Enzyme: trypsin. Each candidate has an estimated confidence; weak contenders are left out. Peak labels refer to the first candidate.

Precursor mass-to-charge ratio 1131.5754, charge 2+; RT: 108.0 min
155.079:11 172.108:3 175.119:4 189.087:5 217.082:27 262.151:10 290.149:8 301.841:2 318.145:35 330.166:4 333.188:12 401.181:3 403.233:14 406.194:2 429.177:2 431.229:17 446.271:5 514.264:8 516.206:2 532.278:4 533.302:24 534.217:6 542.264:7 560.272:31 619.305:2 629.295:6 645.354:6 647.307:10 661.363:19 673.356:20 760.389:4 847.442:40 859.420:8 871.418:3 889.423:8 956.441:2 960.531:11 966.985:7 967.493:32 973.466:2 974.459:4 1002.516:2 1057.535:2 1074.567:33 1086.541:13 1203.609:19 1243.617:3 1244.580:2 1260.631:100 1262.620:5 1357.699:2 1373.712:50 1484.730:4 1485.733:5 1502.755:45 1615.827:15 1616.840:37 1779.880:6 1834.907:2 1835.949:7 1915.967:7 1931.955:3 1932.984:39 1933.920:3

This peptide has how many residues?
Its length is 20 residues.

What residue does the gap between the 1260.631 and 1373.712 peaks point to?
The gap amounts to 113.081; the matching residue is leucine or isoleucine (L/I) at residue mass 113.084.

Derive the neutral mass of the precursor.
It is 2261.136 Da, since (m/z − 1.00728) × 2 gives that value.

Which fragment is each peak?
175.12 y1 +R
262.15 y2 +S
333.19 y3 +A
446.27 y4 +L
533.30 y5 +S
661.36 y6 +Q
847.44 y7 +W
960.53 y8 +I
1074.57 y9 +N
1203.61 y10 +E
1260.63 y11 +G
1373.71 y12 +L
1502.76 y13 +E
1615.83 y14 +L
1835.95 y16 +GY
1932.98 y17 +P
966.99 y17 2+
217.08 b2 +SE
330.17 b3 +I
647.31 b6 +PGY
760.39 b7 +L
889.42 b8 +E
1002.52 b9 +L
1057.54 y9-NH3
1243.62 y11-NH3
1484.73 y13-H2O
1485.73 y13-NH3
1915.97 y17-NH3
629.30 b6-H2O
871.42 b8-H2O
189.09 a2
619.31 a6
318.15 PGY internal
406.19 YLE internal
431.23 IPGY internal
560.27 PGYLE internal
673.36 PGYLEL internal

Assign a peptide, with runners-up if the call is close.
SEIPGYLELGENIWQSLASR
Probability correct: 0.99

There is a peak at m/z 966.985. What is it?
The annotation at m/z 966.985 is y17 2+, which stands for the last 17 residues (PGYLELGENIWQSLASR), charge 2+.